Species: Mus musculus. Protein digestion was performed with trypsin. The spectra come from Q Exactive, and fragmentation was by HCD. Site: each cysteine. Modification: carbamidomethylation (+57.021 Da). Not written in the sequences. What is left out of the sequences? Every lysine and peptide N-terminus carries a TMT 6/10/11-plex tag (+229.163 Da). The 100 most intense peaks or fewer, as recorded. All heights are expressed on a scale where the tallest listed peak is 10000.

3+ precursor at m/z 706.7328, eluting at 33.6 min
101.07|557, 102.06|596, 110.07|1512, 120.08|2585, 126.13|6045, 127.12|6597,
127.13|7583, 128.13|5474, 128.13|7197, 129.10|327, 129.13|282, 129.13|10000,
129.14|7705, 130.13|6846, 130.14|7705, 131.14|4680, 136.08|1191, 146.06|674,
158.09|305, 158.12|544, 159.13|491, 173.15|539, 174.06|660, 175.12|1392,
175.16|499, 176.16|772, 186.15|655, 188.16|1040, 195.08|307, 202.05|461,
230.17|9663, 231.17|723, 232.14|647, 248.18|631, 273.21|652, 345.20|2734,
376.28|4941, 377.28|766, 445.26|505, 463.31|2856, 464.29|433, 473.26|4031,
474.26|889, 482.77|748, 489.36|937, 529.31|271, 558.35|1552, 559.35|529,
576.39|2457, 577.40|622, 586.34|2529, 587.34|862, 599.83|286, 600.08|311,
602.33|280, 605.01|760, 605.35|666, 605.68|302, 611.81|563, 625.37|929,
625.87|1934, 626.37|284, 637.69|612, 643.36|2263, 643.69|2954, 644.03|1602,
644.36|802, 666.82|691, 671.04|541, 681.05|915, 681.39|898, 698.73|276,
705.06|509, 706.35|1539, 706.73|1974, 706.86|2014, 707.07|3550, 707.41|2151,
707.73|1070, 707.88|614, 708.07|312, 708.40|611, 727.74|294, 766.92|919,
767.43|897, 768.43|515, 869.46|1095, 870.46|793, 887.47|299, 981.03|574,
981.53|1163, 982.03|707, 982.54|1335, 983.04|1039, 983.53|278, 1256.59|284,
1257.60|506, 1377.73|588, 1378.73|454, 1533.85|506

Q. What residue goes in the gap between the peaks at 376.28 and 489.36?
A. The gap comes to 113.08. The residue that fits is leucine or isoleucine (L/I), residue mass 113.08.

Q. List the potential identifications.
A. DQLPADECNKLK, probability 99%

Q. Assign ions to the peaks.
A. 376.28: y1 +K; 489.36: y2 +L; 625.37: y6 2+; 766.92: y9 2+ +PAD; 345.20: b1 +D; 473.26: b2 +Q; 586.34: b3 +L; 869.46: b6 +PAD; 445.26: a2; 558.35: a3; 706.73: precursor 3+; 101.07: Q immonium; 102.06: E immonium; 230.17: whole tag; 126.13: reporter ion; 127.12: reporter ion; 127.13: reporter ion; 128.13: reporter ion; 128.13: reporter ion; 129.13: reporter ion; 129.13: reporter ion; 129.14: reporter ion; 130.13: reporter ion; 130.14: reporter ion; 131.14: reporter ion; 231.17: whole tag isotope; 377.28: y1 isotope; 474.26: b2 isotope; 559.35: a3 isotope; 587.34: b3 isotope; 707.07: precursor 3+ isotope; 767.43: y9 2+ isotope; 870.46: b6 isotope